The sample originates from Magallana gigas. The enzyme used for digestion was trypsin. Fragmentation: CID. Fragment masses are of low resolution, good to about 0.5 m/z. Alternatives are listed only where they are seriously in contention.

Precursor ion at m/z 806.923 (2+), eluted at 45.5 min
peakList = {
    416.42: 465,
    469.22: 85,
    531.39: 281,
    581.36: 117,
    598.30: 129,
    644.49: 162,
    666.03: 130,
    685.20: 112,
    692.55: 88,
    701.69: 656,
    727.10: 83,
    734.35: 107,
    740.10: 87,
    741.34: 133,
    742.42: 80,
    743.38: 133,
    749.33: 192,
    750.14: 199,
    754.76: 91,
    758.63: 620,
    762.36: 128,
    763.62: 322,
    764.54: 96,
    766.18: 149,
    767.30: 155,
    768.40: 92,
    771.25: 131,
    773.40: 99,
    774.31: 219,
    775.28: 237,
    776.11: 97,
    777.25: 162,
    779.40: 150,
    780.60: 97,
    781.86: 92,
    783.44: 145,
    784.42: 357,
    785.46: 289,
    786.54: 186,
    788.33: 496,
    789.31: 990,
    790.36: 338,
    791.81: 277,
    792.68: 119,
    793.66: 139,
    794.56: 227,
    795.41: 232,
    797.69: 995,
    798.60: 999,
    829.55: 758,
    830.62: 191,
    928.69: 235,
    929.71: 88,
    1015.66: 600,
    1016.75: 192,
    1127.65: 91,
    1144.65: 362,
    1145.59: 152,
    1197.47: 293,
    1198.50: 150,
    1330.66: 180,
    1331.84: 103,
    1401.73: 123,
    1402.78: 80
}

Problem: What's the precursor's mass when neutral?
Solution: It comes to 1611.831 Da, via (m/z − 1.00728) × 2.

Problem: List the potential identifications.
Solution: PNAGEESVANIDKLR
Certainty: 0.99

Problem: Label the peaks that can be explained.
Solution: 416.42 y3, 469.22 b5, 531.39 y4, 581.36 b6-NH3, 598.30 b6, 644.49 y5, 666.03 y12++, 685.20 b7, 701.69 y13++, 758.63 y6 or y14++, 767.30 b8-NH3, 768.40 b8-NH3 M+1, 784.42 b8, 797.69 parent-H2O++, 829.55 y7, 830.62 y7 M+1, 928.69 y8, 929.71 y8 M+1, 1015.66 y9, 1016.75 y9 M+1, 1127.65 y10-NH3, 1144.65 y10, 1145.59 y10 M+1, 1197.47 b12, 1198.50 b12 M+1, 1330.66 y12, 1331.84 y12 M+1, 1401.73 y13, 1402.78 y13 M+1